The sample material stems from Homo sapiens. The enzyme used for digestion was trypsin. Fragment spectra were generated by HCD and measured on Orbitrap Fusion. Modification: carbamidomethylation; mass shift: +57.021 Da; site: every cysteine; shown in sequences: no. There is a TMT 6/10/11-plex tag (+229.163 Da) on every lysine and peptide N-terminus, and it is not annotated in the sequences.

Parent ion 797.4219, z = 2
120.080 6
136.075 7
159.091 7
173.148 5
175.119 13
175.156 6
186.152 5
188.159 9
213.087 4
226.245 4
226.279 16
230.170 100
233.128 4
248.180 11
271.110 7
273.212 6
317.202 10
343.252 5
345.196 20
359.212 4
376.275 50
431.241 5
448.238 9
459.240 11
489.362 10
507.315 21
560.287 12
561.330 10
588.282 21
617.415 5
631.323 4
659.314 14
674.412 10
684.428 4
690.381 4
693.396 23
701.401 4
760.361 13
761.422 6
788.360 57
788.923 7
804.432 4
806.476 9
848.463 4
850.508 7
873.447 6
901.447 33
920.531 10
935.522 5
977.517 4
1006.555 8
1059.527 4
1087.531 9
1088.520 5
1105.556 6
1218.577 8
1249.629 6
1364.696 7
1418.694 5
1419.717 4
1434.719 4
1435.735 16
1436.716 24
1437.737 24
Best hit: DNEAEIWMK
Conf.: almost certain, 99%
Alternative assignments: none in contention
Mods: only the fixed ones | Molecular formula: C65[13C]8H114N14[15N]2O21S | Error: +1.1 ppm | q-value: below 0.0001 | Observed mass: 1592.829 Da | Residues the ladder does not order: none
Explained peaks: immonium W = 159.091 | intact tag = 230.170 | a_1 = 317.202 | b_1 = 345.196 | y_1 = 376.275 | a_2 = 431.241 | b_2 = 459.240 | y_2 = 507.315 | a_3 = 560.287 | b_3 = 588.282 | a_4 = 631.323 | b_4 = 659.314 | y_3 = 693.396 | b_5 = 788.360 | y_4 = 806.476 | a_6 = 873.447 | b_6 = 901.447 | y_5 = 935.522 | y_6 = 1006.555 | a_7 = 1059.527 | b_7 = 1087.531 | b_8 = 1218.577 | y_8 = 1249.629